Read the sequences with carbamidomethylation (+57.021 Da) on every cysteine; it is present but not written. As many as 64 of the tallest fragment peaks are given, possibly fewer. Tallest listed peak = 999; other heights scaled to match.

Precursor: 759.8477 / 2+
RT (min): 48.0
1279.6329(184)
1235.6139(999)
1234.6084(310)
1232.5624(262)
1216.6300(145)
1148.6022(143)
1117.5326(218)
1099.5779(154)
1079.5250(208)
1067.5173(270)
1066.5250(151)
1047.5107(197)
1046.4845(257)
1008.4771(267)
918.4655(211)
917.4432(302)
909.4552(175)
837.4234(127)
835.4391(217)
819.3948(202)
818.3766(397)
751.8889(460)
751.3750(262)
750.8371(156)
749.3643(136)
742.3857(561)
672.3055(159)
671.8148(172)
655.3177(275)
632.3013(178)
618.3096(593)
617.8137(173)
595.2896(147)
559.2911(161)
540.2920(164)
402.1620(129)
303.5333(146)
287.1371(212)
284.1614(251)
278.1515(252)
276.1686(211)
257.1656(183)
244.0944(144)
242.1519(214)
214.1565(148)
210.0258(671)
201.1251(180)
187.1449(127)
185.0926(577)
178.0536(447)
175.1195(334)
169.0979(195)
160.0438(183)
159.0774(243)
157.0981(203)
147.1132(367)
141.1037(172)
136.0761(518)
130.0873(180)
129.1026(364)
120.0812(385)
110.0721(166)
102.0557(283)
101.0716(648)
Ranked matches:
- TGQDAEVYDYVMK [0.99]
Elemental formula: C66H99N15O24S | Calculated monoisotopic mass: 1517.6708 Da | Cleavages seen: 10 of 12 | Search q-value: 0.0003 | From protein: RNase adapter RapZ (rapZ, A0ABT6TPN3) | Residues: 212-224 | Precursor neutral mass: 1517.681 Da | Residues the ladder does not order: T1-G2, Y10-V11
Peak assignments:
ion	m/z
imm Q	101.0716
imm E	102.0557
y1-18	129.1026
y1-17	130.0873
imm Y	136.0761
y1	147.1132
b2	159.0774
y2	278.1515
b3	287.1371
b4	402.1620
y4	540.2920
y5	655.3177
y11-18^2	671.8148
y11-17^2	672.3055
parent-18^2	750.8371
y6	818.3766
y7	917.4432
y8	1046.4845
y9	1117.5326
y10	1232.5624

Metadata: The sample comes from Cohnella sp. Recorded for this sample: strain: 56 VKM B-36720; genome: JAZDQE000000000; material: culture supernatant (secretome); extract: in-gel tryptic digest. Proteins were digested with trypsin. Note that the data were acquired on Q Exactive HF with HCD fragmentation.